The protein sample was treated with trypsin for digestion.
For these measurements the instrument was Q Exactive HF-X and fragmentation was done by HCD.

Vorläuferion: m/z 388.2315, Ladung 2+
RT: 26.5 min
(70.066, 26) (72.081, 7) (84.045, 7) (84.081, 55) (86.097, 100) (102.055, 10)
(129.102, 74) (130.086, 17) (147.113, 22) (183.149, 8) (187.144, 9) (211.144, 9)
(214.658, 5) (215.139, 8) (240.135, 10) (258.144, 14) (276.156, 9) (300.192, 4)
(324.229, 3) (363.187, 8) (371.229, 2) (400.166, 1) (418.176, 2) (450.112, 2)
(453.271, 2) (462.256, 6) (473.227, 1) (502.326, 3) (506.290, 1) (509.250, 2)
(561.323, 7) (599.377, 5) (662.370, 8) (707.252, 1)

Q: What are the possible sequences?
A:
  ITVVSEK - secure

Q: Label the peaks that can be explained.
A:
ion	m/z
imm(V)	72.081
imm(E-H2O)	84.045
imm(K-NH3)	84.081
imm(L/I)	86.097
imm(E)	102.055
y1-H2O	129.102
y1-NH3	130.086
y1	147.113
a2	187.144
b2	215.139
y2-H2O	258.144
y2	276.156
TVV internal	300.192
y3	363.187
y4	462.256
y5	561.323
y6	662.370

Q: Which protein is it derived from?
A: Ribosomal protein eL22-like 1 (Rpl22l1, Q9D7S7), residues 64 to 70.

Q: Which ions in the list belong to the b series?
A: b2.